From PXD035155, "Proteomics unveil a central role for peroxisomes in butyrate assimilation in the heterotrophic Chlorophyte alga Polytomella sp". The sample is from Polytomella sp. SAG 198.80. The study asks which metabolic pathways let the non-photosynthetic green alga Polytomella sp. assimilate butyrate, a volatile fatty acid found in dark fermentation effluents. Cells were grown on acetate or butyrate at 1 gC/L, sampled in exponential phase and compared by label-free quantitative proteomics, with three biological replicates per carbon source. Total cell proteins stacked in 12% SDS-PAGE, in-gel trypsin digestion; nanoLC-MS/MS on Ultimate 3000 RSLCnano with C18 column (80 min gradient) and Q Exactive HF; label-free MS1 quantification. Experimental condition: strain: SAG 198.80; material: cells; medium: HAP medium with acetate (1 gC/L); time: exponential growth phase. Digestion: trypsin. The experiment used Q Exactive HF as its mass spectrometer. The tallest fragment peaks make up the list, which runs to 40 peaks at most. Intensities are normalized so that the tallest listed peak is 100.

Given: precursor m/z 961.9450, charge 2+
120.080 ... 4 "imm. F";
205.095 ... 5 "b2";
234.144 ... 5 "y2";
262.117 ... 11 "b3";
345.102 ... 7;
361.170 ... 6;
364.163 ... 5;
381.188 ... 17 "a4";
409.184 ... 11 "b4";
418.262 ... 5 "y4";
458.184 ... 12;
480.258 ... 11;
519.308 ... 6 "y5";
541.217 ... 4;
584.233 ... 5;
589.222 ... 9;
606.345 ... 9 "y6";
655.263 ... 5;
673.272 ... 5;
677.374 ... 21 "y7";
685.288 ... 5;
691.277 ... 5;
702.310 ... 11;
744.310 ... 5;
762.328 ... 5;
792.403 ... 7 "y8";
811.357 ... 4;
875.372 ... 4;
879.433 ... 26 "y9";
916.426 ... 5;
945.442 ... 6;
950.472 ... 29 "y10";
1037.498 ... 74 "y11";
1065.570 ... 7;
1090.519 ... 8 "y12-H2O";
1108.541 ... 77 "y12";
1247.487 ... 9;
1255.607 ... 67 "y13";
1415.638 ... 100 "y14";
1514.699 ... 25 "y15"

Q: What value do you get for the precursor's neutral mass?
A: (m/z − 1.00728) × 2 = 1921.875 Da.

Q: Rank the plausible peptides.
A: GFGFVC(+57.02)FASASDASTAISK - secure

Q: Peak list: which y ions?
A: y2, y4, y5, y6, y7, y8, y9, y10, y11, y12, y13, y14 and y15.

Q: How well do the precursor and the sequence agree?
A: The error is -6.5 ppm, given a calculated m/z of 961.9513.

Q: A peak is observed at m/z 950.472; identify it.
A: That's y10 at m/z 950.472, in other words the last 10 residues (ASDASTAISK), charge 1+.

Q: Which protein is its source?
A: Polyadenylate-binding protein (PPAR00522_LOCUS1012, A0A7S0UN68, Polytomella parva), residues 362 to 380 (shared; other genes: 4).